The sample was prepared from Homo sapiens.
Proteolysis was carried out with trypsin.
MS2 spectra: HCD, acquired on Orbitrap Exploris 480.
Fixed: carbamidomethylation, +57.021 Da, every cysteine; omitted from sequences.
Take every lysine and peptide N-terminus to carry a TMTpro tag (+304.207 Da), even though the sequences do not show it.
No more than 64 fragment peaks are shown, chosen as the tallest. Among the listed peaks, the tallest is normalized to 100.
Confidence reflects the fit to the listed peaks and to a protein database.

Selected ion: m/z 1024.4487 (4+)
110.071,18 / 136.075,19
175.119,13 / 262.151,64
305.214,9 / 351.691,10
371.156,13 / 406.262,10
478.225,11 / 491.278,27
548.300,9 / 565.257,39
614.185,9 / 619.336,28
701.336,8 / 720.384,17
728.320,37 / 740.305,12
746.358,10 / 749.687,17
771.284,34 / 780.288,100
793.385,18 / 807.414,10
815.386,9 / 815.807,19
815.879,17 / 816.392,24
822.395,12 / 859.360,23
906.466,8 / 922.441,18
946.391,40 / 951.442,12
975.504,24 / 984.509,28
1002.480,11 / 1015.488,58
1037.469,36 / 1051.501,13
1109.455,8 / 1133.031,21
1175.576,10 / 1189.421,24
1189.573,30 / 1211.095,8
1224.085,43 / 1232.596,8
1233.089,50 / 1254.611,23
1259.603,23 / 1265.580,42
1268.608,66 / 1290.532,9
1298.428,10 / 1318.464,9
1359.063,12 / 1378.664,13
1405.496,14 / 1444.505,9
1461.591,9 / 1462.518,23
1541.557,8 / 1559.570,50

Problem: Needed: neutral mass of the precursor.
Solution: Result 4093.766 Da; calc: (m/z − 1.00728) × 4.

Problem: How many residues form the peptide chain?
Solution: It contains 34 residues.

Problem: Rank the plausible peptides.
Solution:
* ADGATSDDLDLHDDRLSYLSAPGSEY(ph)SMYSTDSR - confident, 99%

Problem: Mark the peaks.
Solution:
780.288: y13^2+
1268.608: b21^2+
262.151: y2
1233.089: b20^2+
1559.570: y13
1224.085: b20-H2O^2+
1265.580: b10
946.391: y8
565.257: y5
728.320: y6
1037.469: b8
771.284: y13-H2O^2+
1189.573: b19^2+
619.336: b4
491.278: b2
1189.421: y9
1462.518: y12
859.360: y7
1259.603: b21-H2O^2+
1133.031: b18^2+
815.807: y14^2+
136.075: Imm-Y
110.071: Imm-H
922.441: b7
793.385: b19^3+
720.384: b5
815.879: b13^2+
1405.496: y11
175.119: y1
371.156: PGSE internal
1378.664: b11
1051.501: b17^2+
951.442: b15^2+
822.395: b20^3+
1359.063: y23^2+
478.225: y4
807.414: b6
1290.532: y22^2+
305.214: cleaved tag
1318.464: y10
1444.505: y12-H2O
548.300: b3
614.185: PGSEY(ph) internal
1541.557: y13-H2O
701.336: b17^3+

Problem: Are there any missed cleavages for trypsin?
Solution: 1, on the C-terminal side of R15.

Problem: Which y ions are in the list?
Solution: y1, y2, y4, y5, y6, y7, y8, y9, y10, y11, y12, y13, y14, y22 and y23.

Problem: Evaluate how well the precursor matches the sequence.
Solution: The deviation from the calculated m/z of 1024.4497 is -1.0 ppm.